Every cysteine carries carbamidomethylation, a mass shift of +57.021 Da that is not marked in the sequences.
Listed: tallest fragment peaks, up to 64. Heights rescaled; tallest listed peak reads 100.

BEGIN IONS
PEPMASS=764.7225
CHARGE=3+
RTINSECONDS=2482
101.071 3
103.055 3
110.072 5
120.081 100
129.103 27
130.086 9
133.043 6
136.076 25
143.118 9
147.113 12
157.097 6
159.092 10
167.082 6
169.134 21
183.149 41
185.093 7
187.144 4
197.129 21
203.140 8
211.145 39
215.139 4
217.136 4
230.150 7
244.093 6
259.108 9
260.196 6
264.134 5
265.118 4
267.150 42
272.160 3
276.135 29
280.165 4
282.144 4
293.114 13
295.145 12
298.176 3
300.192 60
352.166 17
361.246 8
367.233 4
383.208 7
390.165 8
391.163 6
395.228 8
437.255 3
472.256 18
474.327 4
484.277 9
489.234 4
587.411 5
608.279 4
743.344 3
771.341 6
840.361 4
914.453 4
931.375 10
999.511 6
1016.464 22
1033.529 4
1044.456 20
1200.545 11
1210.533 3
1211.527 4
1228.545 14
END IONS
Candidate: FFGITKNKCYCGNDLLTLK
Confidence: 0.99
Precursor error: +0.6 ppm
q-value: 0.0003
Protein match: WSC domain-containing protein (BOX15_Mlig005381g2, A0A267GZR8)
Location: 17-35
Protein's organism: Macrostomum lignano
Order not fixed by the main ion series: T5-Y10, G12-D14
Fragment matches:
147.113 y1
260.196 y2
361.246 y3
474.327 y4
587.411 y5
437.255 y8++
1033.529 y9
914.453 y15++
999.511 y17++
295.145 b2
352.166 b3
129.103 y1-H2O
130.086 y1-NH3
267.150 a2
272.160 GIT internal
120.081 imm. F
133.043 imm. C(cam)
136.076 imm. Y

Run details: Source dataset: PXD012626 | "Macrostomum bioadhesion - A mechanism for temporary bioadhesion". This sample is of Macrostomum lignano origin. Proteins were subjected to digestion with trypsin. Acquired on Q Exactive with HCD.